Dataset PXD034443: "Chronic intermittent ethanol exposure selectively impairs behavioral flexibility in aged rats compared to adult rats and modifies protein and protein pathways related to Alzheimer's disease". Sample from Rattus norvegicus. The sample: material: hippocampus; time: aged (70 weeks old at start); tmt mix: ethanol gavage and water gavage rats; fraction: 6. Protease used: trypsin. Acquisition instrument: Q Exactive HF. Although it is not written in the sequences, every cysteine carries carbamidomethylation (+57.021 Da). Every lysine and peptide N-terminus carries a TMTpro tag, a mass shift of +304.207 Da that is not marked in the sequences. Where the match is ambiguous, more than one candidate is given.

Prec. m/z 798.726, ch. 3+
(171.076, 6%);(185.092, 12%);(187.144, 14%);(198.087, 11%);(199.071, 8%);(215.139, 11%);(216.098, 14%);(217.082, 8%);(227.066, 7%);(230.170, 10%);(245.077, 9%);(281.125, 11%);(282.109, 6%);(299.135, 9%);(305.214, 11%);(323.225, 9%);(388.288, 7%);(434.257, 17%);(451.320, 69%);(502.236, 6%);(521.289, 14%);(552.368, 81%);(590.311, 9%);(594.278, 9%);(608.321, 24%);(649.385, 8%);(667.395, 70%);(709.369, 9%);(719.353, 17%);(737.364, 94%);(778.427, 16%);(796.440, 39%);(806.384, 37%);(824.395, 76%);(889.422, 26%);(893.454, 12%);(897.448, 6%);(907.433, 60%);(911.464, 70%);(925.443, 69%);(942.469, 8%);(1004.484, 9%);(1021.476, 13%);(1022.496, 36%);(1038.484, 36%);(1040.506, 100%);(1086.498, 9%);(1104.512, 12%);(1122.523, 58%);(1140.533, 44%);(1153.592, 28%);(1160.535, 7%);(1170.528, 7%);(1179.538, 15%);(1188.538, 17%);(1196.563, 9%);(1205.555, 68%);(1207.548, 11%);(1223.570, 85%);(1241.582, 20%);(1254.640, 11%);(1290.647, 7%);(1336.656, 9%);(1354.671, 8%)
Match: ESSESTNTTIEDEDTK (99%)
PTMs: only the fixed ones
Calculated mass: 2393.1579 Da
Intensity explained: 80%
Source protein: Calcium/calmodulin-dependent protein kinase type II subunit alpha (Camk2a, P11275)
Protein positions: 329-344
Measured neutral mass: 2393.156 Da
Order taken from the database: N7-T8
Peaks accounted for: 187.144 (internal-TI-CO); 198.087 (internal-TN-H2O); 199.071 (internal-SE-H2O); 215.139 (internal-TI); 216.098 (internal-TN); 217.082 (internal-SE); 227.066 (internal-ED-H2O); 245.077 (internal-ED); 305.214 (intact tag); 434.257 (b1); 451.320 (y1); 521.289 (b2); 552.368 (y2); 590.311 (b3-H2O); 608.321 (b3); 649.385 (y3-H2O); 667.395 (y3); 709.369 (a4); 719.353 (b4-H2O); 737.364 (b4); 778.427 (y4-H2O); 796.440 (y4); 806.384 (b5-H2O); 824.395 (b5); 893.454 (y5-H2O); 897.448 (a6); 907.433 (b6-H2O); 911.464 (y5); 925.443 (b6); 1021.476 (b7-H2O); 1022.496 (y6-H2O); 1040.506 (y6); 1122.523 (b8-H2O); 1140.533 (b8); 1153.592 (y7); 1223.570 (b9-H2O); 1241.582 (b9); 1254.640 (y8); 1336.656 (b10-H2O); 1354.671 (b10)